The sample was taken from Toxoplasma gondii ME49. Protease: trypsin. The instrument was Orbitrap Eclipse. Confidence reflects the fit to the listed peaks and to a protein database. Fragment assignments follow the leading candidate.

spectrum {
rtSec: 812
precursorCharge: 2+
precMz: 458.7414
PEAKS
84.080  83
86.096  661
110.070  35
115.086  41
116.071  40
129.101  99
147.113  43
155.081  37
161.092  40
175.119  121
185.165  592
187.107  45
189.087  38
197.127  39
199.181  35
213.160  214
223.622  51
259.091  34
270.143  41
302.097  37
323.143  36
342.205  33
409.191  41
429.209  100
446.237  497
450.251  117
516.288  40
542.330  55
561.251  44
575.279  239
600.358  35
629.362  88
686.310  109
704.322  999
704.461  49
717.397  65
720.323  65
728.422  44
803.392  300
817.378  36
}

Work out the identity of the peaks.
y1 +R: 175.119
y4 +PSS: 446.237
y4++: 223.622
y5 +E: 575.279
y6 +E: 704.322
y7 +V: 803.392
b2 +IV: 213.160
b3 +E: 342.205
y4-NH3: 429.209
y6-H2O: 686.310
a2: 185.165
int. EE: 259.091
L/I immonium: 86.096

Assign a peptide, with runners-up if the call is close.
IVEEPSSR
Est. probability: 0.99

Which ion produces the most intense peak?
The signal at m/z 704.322 is annotated y6: the last 6 residues (EEPSSR), charge 1+.